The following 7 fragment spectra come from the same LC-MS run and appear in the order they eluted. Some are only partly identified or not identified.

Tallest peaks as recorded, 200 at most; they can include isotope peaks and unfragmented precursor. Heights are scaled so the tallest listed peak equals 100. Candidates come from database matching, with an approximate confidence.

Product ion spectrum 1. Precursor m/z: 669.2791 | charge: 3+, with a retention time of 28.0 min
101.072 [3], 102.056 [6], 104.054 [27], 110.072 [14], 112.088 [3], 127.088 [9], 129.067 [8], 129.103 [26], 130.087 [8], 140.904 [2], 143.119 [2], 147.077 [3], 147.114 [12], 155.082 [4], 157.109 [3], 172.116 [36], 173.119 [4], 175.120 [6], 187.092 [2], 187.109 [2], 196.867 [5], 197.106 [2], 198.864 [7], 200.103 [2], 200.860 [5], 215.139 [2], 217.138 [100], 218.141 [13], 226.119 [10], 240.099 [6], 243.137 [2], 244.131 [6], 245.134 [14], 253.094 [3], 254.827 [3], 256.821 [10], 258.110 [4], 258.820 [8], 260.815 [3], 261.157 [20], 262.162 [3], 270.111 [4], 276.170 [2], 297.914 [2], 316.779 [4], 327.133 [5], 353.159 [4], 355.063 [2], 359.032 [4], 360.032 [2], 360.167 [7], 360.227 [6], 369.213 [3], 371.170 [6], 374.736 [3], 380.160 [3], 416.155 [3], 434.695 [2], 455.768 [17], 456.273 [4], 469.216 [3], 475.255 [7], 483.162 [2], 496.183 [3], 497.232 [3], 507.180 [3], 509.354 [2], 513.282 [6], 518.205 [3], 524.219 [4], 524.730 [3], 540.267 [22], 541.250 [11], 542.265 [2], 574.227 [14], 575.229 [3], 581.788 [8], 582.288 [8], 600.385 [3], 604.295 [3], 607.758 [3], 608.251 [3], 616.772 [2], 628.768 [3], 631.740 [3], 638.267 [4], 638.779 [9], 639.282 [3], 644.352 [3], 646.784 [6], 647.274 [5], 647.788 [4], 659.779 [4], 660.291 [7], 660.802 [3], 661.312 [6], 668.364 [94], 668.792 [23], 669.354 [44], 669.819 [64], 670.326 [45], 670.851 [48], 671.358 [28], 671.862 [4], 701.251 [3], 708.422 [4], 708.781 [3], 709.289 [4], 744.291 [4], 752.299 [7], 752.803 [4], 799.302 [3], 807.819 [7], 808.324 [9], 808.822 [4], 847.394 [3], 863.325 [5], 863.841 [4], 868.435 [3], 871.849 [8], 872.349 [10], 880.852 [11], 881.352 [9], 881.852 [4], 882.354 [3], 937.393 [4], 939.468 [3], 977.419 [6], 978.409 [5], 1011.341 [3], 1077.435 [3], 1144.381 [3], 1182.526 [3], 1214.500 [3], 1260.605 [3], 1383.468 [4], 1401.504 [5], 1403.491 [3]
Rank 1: MIEQSSDHDDNEEDVNK at M+1 (almost certain, 99%)
Matched peaks: a2 217.138 | imm M 104.054 | y1-H2O 129.103 | y2 261.157 | b2 245.134 | imm H 110.072 | a2 isotope 218.141 | y1 147.114 | y15++ 880.852 | y15-NH3++ 872.349 | y15++ isotope 881.352 | y14-NH3++ isotope 808.324 | y15-H2O++ 871.849 | y1-NH3 130.087 | y13++ 752.299 | y14-NH3++ 807.819 | y4 475.255 | y2-NH3 244.131 | y3 360.227 | imm E 102.056 | y13++ isotope 752.803 | y14-NH3++ 2nd isotope 808.822 | y15++ 2nd isotope 881.852 | y16++ 937.393 | b15-H2O++ 863.841 | y12++ isotope 709.289 | y10++ 607.758 | y7 847.394 | y2 isotope 262.162 | y10 1214.500 | y15++ 3rd isotope 882.354 | y9 1077.435 | y12++ 708.781 | imm Q 101.072 | y5 604.295

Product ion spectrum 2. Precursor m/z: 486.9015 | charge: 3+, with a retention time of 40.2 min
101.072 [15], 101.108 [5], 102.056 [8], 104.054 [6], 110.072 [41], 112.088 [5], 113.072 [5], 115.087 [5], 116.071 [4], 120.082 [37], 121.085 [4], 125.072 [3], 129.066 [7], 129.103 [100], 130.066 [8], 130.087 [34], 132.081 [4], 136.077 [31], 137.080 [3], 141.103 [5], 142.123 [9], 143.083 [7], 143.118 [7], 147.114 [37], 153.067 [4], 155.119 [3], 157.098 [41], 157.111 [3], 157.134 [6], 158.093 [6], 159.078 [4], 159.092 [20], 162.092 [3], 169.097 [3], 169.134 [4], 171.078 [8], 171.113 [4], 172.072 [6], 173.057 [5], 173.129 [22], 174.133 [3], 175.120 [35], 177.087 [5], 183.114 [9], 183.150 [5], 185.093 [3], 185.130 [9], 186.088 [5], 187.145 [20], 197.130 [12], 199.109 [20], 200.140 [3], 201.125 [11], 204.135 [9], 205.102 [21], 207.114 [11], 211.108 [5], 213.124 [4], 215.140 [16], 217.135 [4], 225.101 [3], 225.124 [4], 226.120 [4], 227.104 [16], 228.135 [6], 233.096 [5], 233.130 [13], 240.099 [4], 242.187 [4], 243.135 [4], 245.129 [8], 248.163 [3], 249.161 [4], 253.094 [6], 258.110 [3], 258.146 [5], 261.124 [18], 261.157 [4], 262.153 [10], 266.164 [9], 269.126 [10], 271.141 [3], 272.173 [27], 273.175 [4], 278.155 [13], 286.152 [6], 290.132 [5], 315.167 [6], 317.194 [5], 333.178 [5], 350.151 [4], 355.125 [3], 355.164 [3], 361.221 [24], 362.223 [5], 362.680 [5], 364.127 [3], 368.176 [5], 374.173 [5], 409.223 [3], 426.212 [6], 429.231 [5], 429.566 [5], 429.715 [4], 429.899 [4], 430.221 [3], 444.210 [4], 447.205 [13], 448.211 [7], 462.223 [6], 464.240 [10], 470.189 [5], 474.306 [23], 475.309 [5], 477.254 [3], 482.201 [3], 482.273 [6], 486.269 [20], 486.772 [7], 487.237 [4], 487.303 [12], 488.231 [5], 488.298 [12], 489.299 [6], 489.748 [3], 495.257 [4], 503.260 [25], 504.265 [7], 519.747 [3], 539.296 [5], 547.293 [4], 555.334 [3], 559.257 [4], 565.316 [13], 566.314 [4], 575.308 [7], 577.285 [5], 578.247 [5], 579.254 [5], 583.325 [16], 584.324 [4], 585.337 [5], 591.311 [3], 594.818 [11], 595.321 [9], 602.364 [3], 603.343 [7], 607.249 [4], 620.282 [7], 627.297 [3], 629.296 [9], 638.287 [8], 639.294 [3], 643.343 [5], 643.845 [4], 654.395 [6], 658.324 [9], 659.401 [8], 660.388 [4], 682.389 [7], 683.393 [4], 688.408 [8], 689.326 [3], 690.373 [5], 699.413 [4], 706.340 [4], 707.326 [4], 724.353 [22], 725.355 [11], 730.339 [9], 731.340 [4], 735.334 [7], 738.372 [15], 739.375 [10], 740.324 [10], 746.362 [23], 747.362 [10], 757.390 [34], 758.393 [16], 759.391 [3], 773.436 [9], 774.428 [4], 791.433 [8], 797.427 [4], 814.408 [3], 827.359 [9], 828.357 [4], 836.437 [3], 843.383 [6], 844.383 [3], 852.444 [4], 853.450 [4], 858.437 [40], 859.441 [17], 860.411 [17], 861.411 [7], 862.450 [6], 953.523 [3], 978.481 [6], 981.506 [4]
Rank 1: PEQDHKPYWMK (highly likely, 90%)
Error: +4.5 ppm
Matched peaks: y1-H2O 129.103 | imm H 110.072 | y1 147.114 | y1-NH3 130.087 | imm Y 136.077 | y5 724.353 | a2 199.109 | imm W 159.092 | b2 227.104 | imm Q 101.072 | y3-NH3 447.205 | y2 278.155 | y5 isotope 725.355 | y3 464.240 | imm E 102.056 | y3-NH3 isotope 448.211 | imm M 104.054 | y5++ 362.680 | b4 470.189 | imm K 101.108 | a5 579.254 | b6++ 368.176 | internal PYWM 578.247 | y7++ 495.257 | y6 852.444 | y5-NH3 707.326 | b5 607.249 | b3 355.164 | y4 627.297 | imm Y isotope 137.080

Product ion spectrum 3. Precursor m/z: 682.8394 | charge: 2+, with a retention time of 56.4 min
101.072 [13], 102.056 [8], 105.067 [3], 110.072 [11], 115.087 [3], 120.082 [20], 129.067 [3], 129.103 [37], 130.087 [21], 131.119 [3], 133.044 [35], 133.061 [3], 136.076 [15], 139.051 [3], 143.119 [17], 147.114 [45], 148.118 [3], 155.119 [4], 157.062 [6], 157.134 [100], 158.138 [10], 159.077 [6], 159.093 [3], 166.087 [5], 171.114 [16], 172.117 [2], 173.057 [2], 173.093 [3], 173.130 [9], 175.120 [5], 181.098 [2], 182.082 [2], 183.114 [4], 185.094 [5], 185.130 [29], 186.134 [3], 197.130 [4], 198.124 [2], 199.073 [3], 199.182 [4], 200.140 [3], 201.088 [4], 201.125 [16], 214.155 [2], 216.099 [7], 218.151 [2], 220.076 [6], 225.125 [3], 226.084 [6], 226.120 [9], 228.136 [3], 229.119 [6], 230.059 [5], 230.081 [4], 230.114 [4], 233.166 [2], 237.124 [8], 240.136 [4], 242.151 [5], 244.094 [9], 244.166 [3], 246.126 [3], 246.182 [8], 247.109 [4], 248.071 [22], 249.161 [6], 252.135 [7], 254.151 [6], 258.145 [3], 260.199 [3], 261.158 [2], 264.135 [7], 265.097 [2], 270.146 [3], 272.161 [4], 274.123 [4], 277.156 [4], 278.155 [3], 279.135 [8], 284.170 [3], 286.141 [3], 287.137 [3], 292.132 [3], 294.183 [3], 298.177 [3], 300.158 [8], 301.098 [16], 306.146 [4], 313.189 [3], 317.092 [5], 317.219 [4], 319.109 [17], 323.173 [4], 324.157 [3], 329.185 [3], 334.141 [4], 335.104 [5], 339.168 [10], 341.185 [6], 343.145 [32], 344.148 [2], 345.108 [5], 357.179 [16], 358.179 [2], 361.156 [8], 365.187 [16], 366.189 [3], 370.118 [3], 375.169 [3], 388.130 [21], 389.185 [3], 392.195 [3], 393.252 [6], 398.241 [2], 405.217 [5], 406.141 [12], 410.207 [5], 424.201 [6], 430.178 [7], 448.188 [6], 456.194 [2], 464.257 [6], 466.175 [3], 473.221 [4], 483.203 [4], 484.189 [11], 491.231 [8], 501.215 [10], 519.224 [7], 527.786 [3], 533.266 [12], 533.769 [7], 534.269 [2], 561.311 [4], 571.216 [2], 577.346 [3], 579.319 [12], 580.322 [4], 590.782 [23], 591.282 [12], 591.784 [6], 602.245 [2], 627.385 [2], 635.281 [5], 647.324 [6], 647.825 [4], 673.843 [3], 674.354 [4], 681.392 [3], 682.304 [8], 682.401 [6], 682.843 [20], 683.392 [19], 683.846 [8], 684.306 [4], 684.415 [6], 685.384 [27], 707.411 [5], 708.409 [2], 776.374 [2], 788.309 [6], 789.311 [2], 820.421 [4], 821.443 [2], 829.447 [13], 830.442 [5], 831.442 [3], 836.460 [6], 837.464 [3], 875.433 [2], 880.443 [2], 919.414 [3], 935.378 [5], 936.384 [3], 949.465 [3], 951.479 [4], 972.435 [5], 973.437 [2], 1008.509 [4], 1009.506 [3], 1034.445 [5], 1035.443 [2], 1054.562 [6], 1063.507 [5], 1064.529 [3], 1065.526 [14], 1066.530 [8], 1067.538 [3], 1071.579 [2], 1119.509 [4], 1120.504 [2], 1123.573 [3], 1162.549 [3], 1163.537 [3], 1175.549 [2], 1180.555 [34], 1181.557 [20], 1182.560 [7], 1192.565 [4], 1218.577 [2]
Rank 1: VAENENELVSMK at M+2 (more likely than not, 75%)
Matched peaks: y1 147.114 | y1-H2O 129.103 | y1-NH3 130.087 | a2 143.119 | b2 171.114 | y3 365.187 | b3 300.158 | imm E 102.056 | y4 464.257 | y9 1063.507 | a3 272.161 | y7 820.421 | y10 1192.565 | y2 278.155 | y3 isotope 366.189 | y5 577.346 | y8 949.465 | y1 isotope 148.118 | b2 isotope 172.117

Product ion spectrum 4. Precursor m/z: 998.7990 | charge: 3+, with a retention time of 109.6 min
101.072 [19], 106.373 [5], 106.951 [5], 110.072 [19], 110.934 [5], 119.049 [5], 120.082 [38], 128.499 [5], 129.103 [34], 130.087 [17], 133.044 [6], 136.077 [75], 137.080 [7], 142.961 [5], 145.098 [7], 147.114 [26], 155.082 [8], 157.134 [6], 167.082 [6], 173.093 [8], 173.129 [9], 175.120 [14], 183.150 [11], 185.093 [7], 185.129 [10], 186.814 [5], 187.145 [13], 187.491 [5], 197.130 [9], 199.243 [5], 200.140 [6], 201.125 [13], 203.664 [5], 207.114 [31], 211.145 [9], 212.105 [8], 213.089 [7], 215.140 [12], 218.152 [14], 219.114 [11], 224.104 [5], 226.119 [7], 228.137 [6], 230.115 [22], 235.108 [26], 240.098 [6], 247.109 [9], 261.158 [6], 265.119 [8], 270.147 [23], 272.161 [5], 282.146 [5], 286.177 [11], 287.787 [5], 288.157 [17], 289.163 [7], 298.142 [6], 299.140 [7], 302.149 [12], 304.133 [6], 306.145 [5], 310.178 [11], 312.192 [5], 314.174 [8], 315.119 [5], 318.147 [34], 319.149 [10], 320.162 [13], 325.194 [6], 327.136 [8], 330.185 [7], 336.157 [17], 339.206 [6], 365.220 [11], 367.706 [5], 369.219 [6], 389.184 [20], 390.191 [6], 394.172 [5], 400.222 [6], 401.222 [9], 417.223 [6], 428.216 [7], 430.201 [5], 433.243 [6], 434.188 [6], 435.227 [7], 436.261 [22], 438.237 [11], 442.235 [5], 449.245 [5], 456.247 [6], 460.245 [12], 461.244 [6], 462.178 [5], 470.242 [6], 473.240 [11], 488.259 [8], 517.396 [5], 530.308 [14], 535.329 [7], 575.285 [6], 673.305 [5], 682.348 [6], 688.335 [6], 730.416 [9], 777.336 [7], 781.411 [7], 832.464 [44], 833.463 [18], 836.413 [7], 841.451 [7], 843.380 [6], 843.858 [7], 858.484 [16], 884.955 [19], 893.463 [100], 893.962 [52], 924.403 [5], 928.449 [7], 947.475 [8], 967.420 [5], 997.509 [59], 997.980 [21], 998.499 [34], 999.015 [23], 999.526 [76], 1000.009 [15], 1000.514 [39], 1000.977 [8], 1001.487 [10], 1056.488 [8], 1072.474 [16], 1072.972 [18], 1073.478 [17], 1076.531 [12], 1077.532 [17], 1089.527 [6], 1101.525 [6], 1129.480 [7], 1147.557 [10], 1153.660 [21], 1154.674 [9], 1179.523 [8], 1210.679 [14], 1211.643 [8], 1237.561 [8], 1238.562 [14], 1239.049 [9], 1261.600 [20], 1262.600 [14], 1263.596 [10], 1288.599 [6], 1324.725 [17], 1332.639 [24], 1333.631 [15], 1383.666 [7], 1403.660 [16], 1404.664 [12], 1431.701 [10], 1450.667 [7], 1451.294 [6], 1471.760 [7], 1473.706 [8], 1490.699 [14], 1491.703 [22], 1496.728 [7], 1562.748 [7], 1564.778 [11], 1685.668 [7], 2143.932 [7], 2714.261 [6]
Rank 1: AYTALTQTPITFHYDNNNEYYYYK at M+1 (highly likely, 90%)
Matched peaks: imm Y 136.077 | imm F 120.082 | b3-H2O 318.147 | y1-H2O 129.103 | a2 207.114 | b2 235.108 | y1 147.114 | b4-H2O 389.184 | imm Q 101.072 | imm H 110.072 | y16++ isotope 1072.972 | b3 336.157 | y16++ 2nd isotope 1073.478 | y1-NH3 130.087 | y16++ 1072.474 | y2 310.178 | y3 473.240 | internal TAL 286.177 | b3-H2O isotope 319.149 | b20++ 1179.523 | y19++ 1237.561 | b9 947.475 | imm Y isotope 137.080 | y12 1685.668 | internal TQTP 428.216 | y16 2143.932 | b4-H2O isotope 390.191 | y14++ 967.420 | internal TPI 312.192

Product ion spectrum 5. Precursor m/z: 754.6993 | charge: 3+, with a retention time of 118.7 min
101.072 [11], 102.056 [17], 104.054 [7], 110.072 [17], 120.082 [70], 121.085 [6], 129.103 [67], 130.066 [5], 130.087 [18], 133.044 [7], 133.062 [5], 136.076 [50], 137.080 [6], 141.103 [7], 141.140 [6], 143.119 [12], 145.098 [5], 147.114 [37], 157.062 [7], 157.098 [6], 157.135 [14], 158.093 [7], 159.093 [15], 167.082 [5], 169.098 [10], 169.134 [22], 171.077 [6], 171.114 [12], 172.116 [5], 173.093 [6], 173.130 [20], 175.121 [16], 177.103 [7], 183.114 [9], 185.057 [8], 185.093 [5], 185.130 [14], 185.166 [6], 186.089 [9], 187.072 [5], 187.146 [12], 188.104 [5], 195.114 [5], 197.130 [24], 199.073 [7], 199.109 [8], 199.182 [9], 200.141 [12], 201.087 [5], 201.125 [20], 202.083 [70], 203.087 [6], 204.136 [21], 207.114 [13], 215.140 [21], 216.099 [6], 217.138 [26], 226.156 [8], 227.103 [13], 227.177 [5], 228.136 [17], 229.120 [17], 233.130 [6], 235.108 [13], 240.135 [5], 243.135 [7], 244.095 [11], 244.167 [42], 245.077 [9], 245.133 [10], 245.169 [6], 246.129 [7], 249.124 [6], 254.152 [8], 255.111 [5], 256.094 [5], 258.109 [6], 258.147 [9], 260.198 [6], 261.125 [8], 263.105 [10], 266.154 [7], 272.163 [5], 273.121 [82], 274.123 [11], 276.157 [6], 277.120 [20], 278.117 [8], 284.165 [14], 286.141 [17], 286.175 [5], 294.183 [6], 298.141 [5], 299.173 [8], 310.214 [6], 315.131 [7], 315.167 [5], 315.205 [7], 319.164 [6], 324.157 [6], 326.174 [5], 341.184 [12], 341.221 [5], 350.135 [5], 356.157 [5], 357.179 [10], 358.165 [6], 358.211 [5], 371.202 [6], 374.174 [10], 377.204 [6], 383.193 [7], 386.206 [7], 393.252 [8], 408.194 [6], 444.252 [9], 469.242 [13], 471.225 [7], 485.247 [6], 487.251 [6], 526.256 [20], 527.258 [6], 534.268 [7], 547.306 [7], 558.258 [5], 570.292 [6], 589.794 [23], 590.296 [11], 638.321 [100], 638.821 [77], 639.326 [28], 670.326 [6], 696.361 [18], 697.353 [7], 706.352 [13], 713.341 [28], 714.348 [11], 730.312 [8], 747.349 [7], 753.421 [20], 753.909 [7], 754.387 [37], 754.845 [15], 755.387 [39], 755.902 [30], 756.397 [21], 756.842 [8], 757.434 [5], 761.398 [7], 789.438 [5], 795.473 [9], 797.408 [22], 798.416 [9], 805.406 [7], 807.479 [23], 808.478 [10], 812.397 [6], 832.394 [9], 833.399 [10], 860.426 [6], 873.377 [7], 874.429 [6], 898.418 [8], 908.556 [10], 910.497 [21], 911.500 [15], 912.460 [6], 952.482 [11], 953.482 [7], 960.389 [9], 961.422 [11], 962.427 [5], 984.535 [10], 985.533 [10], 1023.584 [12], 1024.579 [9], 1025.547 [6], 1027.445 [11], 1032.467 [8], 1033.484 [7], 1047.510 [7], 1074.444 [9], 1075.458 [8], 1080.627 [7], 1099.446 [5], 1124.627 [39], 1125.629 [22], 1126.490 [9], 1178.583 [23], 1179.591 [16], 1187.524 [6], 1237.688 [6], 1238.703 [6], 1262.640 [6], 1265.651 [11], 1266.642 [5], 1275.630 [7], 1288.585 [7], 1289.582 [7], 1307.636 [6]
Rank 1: LGDFENALLTLNSC(cam)PMNSHK at M+1 (highly likely, 90%)
Matched peaks: imm F 120.082 | y1-H2O 129.103 | y1 147.114 | y6 713.341 | y1-NH3 130.087 | b3 286.141 | imm H 110.072 | imm E 102.056 | b2 171.114 | a2 143.119 | y6 isotope 714.348 | y6++ 357.179 | a3 258.147 | y9 1074.444 | b7-NH3 730.312 | y3-H2O++ 177.103 | y11 isotope 1289.582 | imm M 104.054 | y7 873.377 | y11 1288.585 | imm C(cam) 133.044 | b8 860.426 | y3 371.202 | imm F isotope 121.085 | y4 485.247 | y10 1187.524

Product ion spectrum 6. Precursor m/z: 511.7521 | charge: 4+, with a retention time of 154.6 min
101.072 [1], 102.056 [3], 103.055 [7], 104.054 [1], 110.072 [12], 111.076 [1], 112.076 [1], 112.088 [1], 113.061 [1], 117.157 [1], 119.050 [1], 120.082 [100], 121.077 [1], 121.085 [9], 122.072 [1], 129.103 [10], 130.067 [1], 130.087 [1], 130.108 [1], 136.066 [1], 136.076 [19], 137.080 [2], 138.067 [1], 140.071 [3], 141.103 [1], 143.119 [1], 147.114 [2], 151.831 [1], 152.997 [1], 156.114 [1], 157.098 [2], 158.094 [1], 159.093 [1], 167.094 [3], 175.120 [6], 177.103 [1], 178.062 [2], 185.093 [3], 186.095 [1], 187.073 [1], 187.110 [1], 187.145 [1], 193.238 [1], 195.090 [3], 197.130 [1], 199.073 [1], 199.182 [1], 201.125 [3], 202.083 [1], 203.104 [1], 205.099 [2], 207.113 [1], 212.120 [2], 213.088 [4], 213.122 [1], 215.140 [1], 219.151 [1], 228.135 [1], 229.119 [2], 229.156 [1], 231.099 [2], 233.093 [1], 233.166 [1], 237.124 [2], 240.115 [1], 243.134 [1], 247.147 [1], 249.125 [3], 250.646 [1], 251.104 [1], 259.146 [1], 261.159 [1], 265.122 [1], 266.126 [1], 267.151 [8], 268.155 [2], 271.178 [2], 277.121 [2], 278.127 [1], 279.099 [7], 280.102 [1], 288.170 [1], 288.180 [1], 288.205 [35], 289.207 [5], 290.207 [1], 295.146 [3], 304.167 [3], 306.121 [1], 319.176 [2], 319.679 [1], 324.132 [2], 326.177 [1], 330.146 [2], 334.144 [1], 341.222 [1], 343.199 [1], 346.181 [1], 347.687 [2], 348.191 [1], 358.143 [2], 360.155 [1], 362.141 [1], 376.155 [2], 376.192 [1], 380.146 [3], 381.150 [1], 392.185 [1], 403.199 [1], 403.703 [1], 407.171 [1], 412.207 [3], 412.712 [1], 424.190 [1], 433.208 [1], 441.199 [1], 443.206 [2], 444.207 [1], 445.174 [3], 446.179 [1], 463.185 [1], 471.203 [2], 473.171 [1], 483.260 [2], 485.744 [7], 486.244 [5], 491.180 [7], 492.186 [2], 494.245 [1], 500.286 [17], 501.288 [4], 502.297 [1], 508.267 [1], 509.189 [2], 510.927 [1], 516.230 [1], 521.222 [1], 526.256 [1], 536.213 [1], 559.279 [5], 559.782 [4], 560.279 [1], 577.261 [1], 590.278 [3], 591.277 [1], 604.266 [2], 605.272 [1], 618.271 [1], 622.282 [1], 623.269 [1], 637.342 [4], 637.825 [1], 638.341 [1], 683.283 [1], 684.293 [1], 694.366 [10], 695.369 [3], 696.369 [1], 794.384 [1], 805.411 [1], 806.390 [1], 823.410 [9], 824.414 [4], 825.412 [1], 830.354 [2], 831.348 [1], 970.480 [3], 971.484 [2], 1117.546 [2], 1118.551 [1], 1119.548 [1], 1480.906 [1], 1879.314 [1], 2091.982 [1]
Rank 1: ETYDLFGVFFEGHPDLR at M+2 (almost certain, 99%)
Matched peaks: imm F 120.082 | y2 288.205 | imm Y 136.076 | y4 500.286 | imm H 110.072 | internal GV-CO 129.103 | y6 694.366 | y7 823.410 | imm F isotope 121.085 | internal FF-CO 267.151 | b4-H2O 491.180 | internal YD 279.099 | y8++ 485.744 | y1 175.120 | y2 isotope 289.207 | y8++ isotope 486.244 | y9++ 559.279 | b2-H2O 213.088 | y7 isotope 824.414 | y4 isotope 501.288 | y9++ isotope 559.782 | y5 637.342 | a1 102.056 | internal TYD 380.146 | internal FF 295.146 | y8 970.480 | internal DL-CO 201.125 | internal GH 195.090 | internal FE-CO 249.125 | internal GH-CO 167.094 | y6 isotope 695.369 | y7++ 412.207 | internal FGV 304.167 | b4 509.189 | b3-H2O 376.155 | y5++ 319.176 | internal FE 277.121 | y8 isotope 971.484 | internal EGH 324.132 | imm Y isotope 137.080 | y6++ 347.687 | y9 1117.546 | internal FF-CO isotope 268.155 | y2-NH3 271.178 | b2 231.099 | internal DL 229.119 | internal FEGH 471.203 | b4-H2O isotope 492.186 | internal GV 157.098 | internal FG 205.099 | y4-NH3 483.260 | b5-H2O 604.266 | internal TY-CO 237.124 | internal VF-CO 219.151 | y5++ isotope 319.679 | y5 isotope 638.341 | y4++ 250.646 | y7-H2O++ 403.199 | internal TYD isotope 381.150 | internal FEG 334.144 | y7-H2O++ isotope 403.703 | y6++ isotope 348.191 | internal GHPD 407.171 | y9 isotope 1118.551 | a2 203.104 | internal EGH-H2O 306.121 | y6 2nd isotope 696.369 | y7++ isotope 412.712 | internal LF 261.159 | y7 2nd isotope 825.412 | internal DLFG 433.208 | internal YD isotope 280.102 | y9 2nd isotope 1119.548 | b5 622.282 | imm H isotope 111.076 | internal DLF 376.192 | y9++ 2nd isotope 560.279 | internal LF-CO 233.166 | internal TY 265.122 | internal YDL 392.185 | y7-NH3 806.390 | internal EG 187.073 | y1-NH3 158.094 | imm R-NH3 112.088 | internal YD-CO 251.104 | internal FG-CO 177.103 | internal VF 247.147 | b5-H2O isotope 605.272 | internal GV-CO isotope 130.108 | internal FFE 424.190

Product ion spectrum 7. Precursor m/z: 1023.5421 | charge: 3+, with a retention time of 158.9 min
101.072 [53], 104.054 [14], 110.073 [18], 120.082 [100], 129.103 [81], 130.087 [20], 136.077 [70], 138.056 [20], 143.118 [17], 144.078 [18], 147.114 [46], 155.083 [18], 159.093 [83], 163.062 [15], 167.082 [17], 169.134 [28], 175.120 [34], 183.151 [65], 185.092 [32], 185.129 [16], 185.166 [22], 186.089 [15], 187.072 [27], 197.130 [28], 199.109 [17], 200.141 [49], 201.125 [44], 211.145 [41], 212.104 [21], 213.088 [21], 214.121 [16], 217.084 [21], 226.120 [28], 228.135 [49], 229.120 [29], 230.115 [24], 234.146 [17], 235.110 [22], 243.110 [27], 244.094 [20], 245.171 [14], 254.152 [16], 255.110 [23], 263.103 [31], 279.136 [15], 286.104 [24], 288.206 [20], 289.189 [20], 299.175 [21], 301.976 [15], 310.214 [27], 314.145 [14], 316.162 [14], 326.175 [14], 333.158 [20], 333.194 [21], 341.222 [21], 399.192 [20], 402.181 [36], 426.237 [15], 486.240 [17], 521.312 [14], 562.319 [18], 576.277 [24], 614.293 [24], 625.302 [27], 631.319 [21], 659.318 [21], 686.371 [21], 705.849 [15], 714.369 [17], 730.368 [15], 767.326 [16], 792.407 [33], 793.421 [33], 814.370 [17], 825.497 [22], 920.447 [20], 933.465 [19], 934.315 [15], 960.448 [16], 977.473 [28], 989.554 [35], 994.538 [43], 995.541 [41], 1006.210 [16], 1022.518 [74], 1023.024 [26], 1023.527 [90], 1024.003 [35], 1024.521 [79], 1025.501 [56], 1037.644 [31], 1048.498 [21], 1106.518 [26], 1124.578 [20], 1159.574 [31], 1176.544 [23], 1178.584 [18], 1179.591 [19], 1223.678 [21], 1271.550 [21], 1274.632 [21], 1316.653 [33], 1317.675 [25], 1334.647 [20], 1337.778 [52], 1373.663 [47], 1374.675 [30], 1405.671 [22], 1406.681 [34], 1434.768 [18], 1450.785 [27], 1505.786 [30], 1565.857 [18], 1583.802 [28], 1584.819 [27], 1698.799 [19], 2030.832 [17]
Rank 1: FGQLNAVIANAGVLDPIGPIENTSVDQWK at M+2 (highly likely, 85%)
Matched peaks: imm F 120.082 | imm W 159.093 | y1-H2O 129.103 | imm Q 101.072 | internal AGV 228.135 | y12 1373.663 | y1 147.114 | y14++ 792.407 | y11 1316.653 | y12 isotope 1374.675 | y8 977.473 | y14 1583.802 | internal NAG 243.110 | y9 1106.518 | y4 576.277 | b6-NH3 614.293 | y2 333.194 | internal GQL 299.175 | internal AGVL 341.222 | b6 631.319 | y1-NH3 130.087 | b3 333.158 | y8-NH3 960.448 | internal ANAG 314.145 | y2-NH3 316.162 | internal LDP 326.175

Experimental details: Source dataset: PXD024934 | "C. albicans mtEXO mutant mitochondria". Species of origin: Candida albicans. Sample conditions: material: isolated mitochondria; extract: FASP trypsin digest. Proteins were proteolysed with trypsin. Instrument and fragmentation method: LTQ Orbitrap Elite, HCD.